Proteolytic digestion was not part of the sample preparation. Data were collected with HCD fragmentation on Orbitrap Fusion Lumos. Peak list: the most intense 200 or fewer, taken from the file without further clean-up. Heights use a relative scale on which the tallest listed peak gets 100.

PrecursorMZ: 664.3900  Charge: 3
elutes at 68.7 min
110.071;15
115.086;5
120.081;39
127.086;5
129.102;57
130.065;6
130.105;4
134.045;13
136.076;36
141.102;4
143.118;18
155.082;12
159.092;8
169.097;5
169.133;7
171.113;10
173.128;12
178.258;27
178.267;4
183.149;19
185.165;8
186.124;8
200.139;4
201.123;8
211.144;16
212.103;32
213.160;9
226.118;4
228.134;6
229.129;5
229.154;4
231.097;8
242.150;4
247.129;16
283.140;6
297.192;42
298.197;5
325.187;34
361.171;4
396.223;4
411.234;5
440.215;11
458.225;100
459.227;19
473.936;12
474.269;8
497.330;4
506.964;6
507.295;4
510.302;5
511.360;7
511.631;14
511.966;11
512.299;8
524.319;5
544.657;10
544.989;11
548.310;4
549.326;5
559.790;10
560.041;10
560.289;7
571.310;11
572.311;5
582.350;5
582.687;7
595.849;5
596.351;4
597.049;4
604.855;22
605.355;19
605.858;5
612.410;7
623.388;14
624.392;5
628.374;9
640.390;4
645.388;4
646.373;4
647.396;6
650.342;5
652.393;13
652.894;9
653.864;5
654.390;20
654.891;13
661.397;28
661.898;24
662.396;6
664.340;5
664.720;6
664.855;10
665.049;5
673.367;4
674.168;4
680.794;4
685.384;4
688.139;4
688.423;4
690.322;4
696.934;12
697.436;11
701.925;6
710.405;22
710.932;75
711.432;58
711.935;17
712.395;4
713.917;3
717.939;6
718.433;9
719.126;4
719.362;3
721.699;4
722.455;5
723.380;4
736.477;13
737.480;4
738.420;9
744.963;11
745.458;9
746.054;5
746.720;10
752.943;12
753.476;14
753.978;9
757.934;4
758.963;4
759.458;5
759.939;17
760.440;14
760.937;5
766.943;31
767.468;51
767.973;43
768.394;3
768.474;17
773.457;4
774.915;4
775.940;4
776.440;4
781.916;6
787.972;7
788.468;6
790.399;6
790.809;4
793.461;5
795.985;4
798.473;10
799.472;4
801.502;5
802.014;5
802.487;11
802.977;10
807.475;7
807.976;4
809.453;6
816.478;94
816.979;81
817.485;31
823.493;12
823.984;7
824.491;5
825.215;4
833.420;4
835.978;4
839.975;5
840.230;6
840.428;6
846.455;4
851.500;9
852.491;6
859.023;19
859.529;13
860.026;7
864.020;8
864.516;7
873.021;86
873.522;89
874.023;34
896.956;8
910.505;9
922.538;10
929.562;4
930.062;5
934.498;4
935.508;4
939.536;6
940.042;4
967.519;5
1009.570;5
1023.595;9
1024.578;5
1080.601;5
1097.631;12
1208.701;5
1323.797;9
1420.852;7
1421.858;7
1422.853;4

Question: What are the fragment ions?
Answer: [(458.23, "y5"), (873.52, "b19++ isotope"), (873.02, "b19++"), (710.93, "b15++"), (711.43, "b15++ isotope"), (767.47, "b16++"), (767.97, "b16++ isotope"), (297.19, "a4"), (874.02, "b19++ 2nd isotope"), (325.19, "b4"), (212.10, "int(PGG)"), (661.40, "b14++"), (661.90, "b14++ isotope"), (604.86, "b13++"), (459.23, "y5 isotope"), (183.15, "a2"), (605.36, "b13++ isotope"), (711.94, "b15++ 2nd isotope"), (768.47, "b16++ 2nd isotope"), (247.13, "y2"), (211.14, "b2"), (623.39, "b7"), (652.39, "b14-H2O++"), (134.05, "y1"), (736.48, "b8"), (571.31, "y6"), (440.22, "y5-H2O"), (922.54, "b10"), (798.47, "y16++"), (851.50, "b9"), (652.89, "b14-H2O++ isotope"), (864.02, "b19-H2O++"), (1420.85, "b15"), (864.52, "b19-H2O++ isotope"), (1421.86, "b15 isotope"), (228.13, "int(GGI)"), (662.40, "b14++ 2nd isotope"), (283.14, "int(PGGA)"), (701.93, "b15-H2O++"), (939.54, "y20++"), (1080.60, "b12"), (595.85, "b13-H2O++"), (605.86, "b13++ 2nd isotope"), (411.23, "int(PGGAK)"), (524.32, "b6"), (298.20, "a4 isotope"), (759.46, "b16-NH3++ isotope"), (1208.70, "b13"), (510.30, "int(PGGAKV)"), (572.31, "y6 isotope"), (624.39, "b7 isotope"), (930.06, "b20++ isotope"), (758.96, "b16-NH3++"), (1422.85, "b15 2nd isotope"), (737.48, "b8 isotope"), (940.04, "y20++ isotope"), (361.17, "y4"), (396.22, "b5"), (596.35, "b13-H2O++ isotope"), (929.56, "b20++")]

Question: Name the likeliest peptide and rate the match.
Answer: IPGGAKVIDATGKLVIPGGID [firm]